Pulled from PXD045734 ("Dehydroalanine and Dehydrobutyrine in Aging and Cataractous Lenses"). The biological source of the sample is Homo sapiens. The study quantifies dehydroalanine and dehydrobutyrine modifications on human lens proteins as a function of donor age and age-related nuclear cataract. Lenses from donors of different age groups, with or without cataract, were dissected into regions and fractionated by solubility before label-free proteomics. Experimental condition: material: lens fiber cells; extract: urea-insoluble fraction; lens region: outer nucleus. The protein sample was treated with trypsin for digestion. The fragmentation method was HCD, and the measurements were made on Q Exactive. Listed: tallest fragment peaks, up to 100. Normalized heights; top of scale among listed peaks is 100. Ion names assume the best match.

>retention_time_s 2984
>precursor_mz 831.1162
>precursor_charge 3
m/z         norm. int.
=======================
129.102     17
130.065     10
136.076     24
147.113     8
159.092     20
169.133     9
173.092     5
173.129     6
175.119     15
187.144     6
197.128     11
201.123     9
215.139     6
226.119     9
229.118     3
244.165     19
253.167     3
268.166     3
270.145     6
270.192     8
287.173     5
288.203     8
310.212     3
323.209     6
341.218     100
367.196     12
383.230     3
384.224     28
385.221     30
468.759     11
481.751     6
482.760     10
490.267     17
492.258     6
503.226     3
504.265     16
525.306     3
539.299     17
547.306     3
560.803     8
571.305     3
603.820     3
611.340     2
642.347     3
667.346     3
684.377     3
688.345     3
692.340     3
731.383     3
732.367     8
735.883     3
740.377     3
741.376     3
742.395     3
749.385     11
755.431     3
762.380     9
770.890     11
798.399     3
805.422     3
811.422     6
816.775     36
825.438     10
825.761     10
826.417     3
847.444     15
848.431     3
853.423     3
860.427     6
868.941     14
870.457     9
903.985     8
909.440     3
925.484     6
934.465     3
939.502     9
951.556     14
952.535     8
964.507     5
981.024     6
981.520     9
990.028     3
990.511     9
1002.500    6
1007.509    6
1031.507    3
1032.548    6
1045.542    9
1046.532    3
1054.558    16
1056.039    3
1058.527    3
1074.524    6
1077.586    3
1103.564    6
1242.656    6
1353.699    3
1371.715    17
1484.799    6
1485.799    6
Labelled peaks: 147.113 y1 +K, 244.165 y2 +P, 341.218 y3 +P, 571.305 y5 +TE, 642.347 y6 +A, 755.431 y7 +L, 951.556 y9 +PV, 1242.656 y12 +GSF, 1371.715 y13 +E, 1484.799 y14 +L, 811.422 y15 2+ +H, 741.376 y19 3+, 270.192 b2 +LR, 385.221 b3 +D, 684.377 b5 +K(+43.01)Q, 870.457 b6 +W, 1007.509 b7 +H, 504.265 b7 2+, 560.803 b8 2+ +L, 770.890 b12 2+, 868.941 b14 2+ +PV, 925.484 b15 2+ +L, 129.102 y1-H2O, 323.209 y3-H2O, 1353.699 y13-H2O, 1045.542 y18-NH3 2+, 253.167 b2-NH3, 539.299 b4-NH3, 270.145 b4-NH3 2+, 667.346 b5-NH3, 853.423 b6-NH3, 1103.564 b8-NH3, 688.345 b11-H2O 2+, 762.380 b12-NH3 2+, 860.427 b14-NH3 2+, 825.438 precursor-NH3 3+, 169.133 PV-CO internal, 173.092 AT internal, 197.128 PV internal, 310.212 PVL internal, 611.340 PVLATE internal, 159.092 immonium W, 1485.799 y14 isotope
Candidate: LRDK(+43.01)QWHLEGSFPVLATEPPK
P(correct): 85%
Competing matches: -
Modified residues: carbamylation on K4 | Chemical formula: C114H175N31O32 | Monoisotopic mass: 2490.3019 Da | Explained intensity: 52% | Bond coverage: 14 of 20 | Protein match: Beta-crystallin B1 (CRYBB1, P53674) | Residues the ladder does not order: L1-R2, K4-Q5, G10-F12, P13-V14, T17-E18